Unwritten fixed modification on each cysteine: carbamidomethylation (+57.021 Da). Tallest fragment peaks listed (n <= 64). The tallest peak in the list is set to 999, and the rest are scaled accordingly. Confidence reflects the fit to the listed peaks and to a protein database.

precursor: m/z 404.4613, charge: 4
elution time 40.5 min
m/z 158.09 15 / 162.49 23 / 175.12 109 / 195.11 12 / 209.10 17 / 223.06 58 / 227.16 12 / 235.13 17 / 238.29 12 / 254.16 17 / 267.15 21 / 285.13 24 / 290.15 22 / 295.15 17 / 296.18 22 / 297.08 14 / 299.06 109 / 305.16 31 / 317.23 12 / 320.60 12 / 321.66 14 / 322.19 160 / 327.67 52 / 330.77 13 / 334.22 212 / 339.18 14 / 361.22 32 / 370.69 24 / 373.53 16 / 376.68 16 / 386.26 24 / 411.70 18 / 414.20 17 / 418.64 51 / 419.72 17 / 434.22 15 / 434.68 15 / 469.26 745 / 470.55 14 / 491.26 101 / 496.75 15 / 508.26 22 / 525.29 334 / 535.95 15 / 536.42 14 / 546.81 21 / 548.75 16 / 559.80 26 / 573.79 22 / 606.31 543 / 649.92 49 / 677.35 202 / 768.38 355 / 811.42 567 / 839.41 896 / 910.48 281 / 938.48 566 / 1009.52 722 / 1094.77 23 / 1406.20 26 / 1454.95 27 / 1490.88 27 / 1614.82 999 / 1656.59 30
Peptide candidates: {"RRPDENAVAHFFR": "99%"}
Chemical formula: C71H107N25O19; Calculated mass: 1613.8175 Da; Explained intensity: 86%; Backbone bonds with an ion: 9 of 12; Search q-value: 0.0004; Order not fixed by the main ion series: R1-D4
Interpreted peaks:
y1 175.12
y2 322.19
y3 469.26
y3++ 235.13
y4 606.31
y5 677.35
y5++ 339.18
b4 525.29
b5++ 327.67
b6 768.38
b7 839.41
b8 938.48
b9 1009.52
b10++ 573.79
y1-NH3 158.09
y2-NH3 305.16
y4-NH3++ 295.15
b2-NH3 296.18
b4-NH3 508.26
b7-NH3++ 411.70
b9-NH3++ 496.75
a7 811.42
a8 910.48
prec 1614.82
int(AH) 209.10
int(RP) 254.16
int(HF) 285.13
int(ENAV) 414.20

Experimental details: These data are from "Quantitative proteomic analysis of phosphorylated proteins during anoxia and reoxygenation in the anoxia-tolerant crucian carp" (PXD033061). The sample was prepared from Carassius carassius. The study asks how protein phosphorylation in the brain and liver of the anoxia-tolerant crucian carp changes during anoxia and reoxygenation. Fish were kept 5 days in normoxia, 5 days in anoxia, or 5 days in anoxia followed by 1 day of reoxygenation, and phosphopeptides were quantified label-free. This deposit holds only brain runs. Sample conditions: material: brain; extract: phosphopeptides (TiO2 enrichment). The peptides come from proteins digested with trypsin. Data acquired on Q Exactive.